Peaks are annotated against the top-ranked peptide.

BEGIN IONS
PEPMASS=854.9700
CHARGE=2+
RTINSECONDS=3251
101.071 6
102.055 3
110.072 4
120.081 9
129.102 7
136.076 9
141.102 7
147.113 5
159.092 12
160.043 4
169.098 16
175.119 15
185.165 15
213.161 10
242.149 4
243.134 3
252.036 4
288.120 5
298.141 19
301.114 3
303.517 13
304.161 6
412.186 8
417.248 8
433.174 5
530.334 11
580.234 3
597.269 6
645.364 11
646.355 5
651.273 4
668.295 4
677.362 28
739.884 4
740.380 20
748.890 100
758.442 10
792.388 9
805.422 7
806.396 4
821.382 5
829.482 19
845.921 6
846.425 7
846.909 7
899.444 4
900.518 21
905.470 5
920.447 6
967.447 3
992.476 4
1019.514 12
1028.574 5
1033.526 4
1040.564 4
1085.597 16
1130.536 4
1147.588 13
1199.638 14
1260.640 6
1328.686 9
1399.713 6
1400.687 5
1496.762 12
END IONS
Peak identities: y1 +R = 175.119, y2 +E = 304.161, y3 +L = 417.248, y4 +I = 530.334, y5 +D = 645.364, y6 +I = 758.442, y7 +A = 829.482, y8 +A = 900.518, y9 +Q = 1028.574, y10 +G = 1085.597, y11 +N = 1199.638, y12 +E = 1328.686, y13 +A = 1399.713, y14 +P = 1496.762, y14++ = 748.890, y15++ +L = 805.422, b2 +VL = 213.161, y14-H2O++ = 739.884, y14-NH3++ = 740.380, b8-NH3 = 792.388, a2 = 185.165, int(PA-CO) = 141.102, int(PA) = 169.098, int(LE) = 243.134, int(PAE) = 298.141, int(ENG) = 301.114, int(PAEN) = 412.186, immonium Q = 101.071, immonium E = 102.055
Shortlist: {"VLPAENGQAAIDILER": "99%"}
Mods: none; Formula: C74H125N21O25; Monoisotopic mass: 1707.9155 Da; Share of listed intensity explained: 63%; From protein: histidine kinase (KB449_13780, A0ABT6TGS6); Order taken from the database: none

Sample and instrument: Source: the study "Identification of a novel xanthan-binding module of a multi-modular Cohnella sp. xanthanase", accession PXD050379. The sample material stems from Cohnella sp. Conditions of this sample: strain: 56 VKM B-36720; genome: JAZDQE000000000; material: culture supernatant (secretome); extract: in-gel tryptic digest. Protein cleavage by trypsin. Fragmentation: HCD; instrument: Q Exactive HF.